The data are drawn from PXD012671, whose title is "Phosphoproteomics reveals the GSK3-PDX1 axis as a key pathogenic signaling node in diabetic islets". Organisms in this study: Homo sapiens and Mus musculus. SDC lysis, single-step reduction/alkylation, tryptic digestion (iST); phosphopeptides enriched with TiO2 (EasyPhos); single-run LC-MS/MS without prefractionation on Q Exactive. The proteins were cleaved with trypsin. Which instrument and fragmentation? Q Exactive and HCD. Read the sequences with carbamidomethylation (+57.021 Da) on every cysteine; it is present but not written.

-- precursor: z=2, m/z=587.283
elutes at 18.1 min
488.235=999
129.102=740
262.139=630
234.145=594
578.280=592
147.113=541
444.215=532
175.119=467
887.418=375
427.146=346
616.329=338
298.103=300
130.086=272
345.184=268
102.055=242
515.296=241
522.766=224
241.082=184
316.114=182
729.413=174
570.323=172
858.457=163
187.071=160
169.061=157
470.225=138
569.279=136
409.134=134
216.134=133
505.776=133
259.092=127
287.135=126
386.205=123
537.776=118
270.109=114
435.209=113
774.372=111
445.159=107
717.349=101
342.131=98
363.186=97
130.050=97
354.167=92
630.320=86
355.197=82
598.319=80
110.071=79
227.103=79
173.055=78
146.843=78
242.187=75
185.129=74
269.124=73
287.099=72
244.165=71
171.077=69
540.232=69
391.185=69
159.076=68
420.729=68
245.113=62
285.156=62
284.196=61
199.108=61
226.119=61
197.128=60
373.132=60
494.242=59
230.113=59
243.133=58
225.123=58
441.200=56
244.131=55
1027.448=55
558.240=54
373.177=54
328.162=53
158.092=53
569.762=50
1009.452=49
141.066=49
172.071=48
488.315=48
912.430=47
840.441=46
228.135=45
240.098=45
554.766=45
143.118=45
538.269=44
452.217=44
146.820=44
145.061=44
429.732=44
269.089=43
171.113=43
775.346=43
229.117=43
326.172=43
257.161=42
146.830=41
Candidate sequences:
1. EGEELKPEDK	90%
Modified residues: none
Molecular formula: C49H80N12O21
Share of listed intensity explained: 55%
Organism: Homo sapiens
Measured neutral mass: 1172.551 Da
Identified fragments: y4 488.235 | y1-H2O 129.102 | y2 262.139 | parent-H2O++ 578.280 | y1 147.113 | b4-H2O 427.146 | y5 616.329 | b3-H2O 298.103 | y1-NH3 130.086 | a1 102.055 | y9++ 522.766 | internal EE-H2O 241.082 | b3 316.114 | y6 729.413 | y7 858.457 | b2 187.071 | b2-H2O 169.061 | y4-H2O 470.225 | internal EE 259.092 | b4 445.159 | internal PED 342.131 | internal KPE 355.197 | y5-H2O 598.319 | internal PE 227.103 | internal LK 242.187 | b5-H2O 540.232 | y3 391.185 | a2 159.076 | y7-H2O++ 420.729 | y2-NH3 245.113 | internal PE-CO 199.108 | internal EL 243.133 | internal EL-H2O 225.123 | y2-H2O 244.131 | b9 1027.448 | b5 558.240 | b9-H2O 1009.452 | b8 912.430 | y7-H2O 840.441 | y7++ 429.732